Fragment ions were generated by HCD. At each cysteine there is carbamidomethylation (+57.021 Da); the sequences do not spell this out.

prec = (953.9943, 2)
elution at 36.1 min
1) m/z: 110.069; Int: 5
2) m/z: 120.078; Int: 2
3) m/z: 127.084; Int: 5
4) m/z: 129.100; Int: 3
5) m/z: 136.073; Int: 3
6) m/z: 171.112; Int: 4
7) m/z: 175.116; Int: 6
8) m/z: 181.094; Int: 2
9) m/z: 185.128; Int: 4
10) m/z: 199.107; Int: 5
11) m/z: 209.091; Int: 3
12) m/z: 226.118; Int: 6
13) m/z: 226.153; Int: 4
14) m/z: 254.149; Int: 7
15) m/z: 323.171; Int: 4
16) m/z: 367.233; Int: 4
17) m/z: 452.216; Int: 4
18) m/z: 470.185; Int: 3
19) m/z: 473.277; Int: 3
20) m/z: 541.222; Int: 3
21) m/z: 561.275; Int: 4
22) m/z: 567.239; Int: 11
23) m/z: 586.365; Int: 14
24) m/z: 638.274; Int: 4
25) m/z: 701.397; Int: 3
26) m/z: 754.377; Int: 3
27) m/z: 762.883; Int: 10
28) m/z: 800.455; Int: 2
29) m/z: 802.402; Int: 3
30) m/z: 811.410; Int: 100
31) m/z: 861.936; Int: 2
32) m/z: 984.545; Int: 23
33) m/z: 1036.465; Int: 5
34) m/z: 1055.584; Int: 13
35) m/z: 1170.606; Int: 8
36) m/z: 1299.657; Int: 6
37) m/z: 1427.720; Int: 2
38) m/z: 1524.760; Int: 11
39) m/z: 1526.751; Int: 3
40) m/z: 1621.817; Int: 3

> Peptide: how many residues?
The peptide is 18 residues long.

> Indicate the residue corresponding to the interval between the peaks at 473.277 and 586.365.
The interval measures 113.088 and matches leucine or isoleucine (L/I), residue mass 113.084.

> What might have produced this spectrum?
LATPPQEDAPSVDIANIR, confident, 99%

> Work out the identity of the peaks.
811.410 is y15 2+ | 984.545 is y9 | 586.365 is y5 | 1055.584 is y10 | 1524.760 is y14 | 567.239 is internal-PPQED | 762.883 is y14 2+ | 1170.606 is y11 | 175.116 is y1 | 1299.657 is y12 | 226.118 is internal-PQ | 199.107 is internal-TP | 171.112 is internal-TP-CO | 185.128 is b2 | 452.216 is internal-PPQE | 638.274 is internal-PPQEDA | 323.171 is internal-PPQ | 802.402 is y15-H2O 2+ | 754.377 is y14-NH3 2+ | 473.277 is y4 | 701.397 is y6 | 541.222 is internal-PQEDA | 470.185 is internal-PQED | 1621.817 is y15 | 861.936 is y16 2+ | 1427.720 is y13 | 800.455 is y7

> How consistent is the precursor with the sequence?
The calculated m/z is 953.9971, so the error is -2.9 ppm.

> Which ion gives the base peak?
For m/z 811.410, the assignment is y15 2+: the last 15 residues (PPQEDAPSVDIANIR), charge 2+.